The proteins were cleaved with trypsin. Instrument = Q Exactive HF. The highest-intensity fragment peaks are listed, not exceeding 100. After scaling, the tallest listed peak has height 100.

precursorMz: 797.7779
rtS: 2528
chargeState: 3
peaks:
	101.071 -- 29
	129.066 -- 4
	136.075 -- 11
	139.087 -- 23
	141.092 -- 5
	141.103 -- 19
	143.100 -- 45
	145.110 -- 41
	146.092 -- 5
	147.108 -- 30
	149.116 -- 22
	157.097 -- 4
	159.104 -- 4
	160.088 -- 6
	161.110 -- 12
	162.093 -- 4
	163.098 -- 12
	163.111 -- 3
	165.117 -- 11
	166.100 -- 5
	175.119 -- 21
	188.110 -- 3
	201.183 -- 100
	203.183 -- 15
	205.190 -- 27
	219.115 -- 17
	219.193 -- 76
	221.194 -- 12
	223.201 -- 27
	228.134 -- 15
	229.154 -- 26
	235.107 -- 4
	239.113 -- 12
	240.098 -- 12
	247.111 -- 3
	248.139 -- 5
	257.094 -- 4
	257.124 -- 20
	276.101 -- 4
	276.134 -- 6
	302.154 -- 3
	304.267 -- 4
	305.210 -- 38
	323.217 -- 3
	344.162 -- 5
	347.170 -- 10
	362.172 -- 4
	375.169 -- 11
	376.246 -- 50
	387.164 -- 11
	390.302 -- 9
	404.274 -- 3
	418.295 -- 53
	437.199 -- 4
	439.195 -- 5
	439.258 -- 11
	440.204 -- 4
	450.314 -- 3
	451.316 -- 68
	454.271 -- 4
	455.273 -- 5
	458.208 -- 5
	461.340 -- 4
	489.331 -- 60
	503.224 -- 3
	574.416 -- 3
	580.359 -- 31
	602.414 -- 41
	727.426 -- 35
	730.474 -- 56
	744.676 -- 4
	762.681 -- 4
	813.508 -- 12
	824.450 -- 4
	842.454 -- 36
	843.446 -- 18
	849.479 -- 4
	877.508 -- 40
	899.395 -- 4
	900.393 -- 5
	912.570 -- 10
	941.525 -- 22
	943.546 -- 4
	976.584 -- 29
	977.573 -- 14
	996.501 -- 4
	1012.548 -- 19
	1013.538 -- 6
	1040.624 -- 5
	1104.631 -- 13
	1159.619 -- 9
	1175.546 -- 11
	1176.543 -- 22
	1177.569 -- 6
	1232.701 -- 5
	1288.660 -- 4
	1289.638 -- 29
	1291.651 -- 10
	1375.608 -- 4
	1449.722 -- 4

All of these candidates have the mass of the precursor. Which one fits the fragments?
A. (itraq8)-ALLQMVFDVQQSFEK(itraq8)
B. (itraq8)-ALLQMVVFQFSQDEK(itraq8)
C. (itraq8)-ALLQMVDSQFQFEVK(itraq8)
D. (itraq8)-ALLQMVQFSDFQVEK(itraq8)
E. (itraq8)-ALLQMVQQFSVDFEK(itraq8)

E = (itraq8)-ALLQMVQQFSVDFEK(itraq8). b and y ions matched to peaks: 7 for A, 6 for B, 5 for C, 6 for D and 9 for E.

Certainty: 99%
Labelled peaks: imm. Q (101.071); intact tag (305.210); int VDF (362.172); b1 (376.246); y1 (451.316); a2 (461.340); b2 (489.331); a3 (574.416); y2 (580.359); b3 (602.414); y3 (727.426); b4 (730.474); y4-H2O (824.450); y4 (842.454); y5 (941.525); b6-NH3 (943.546)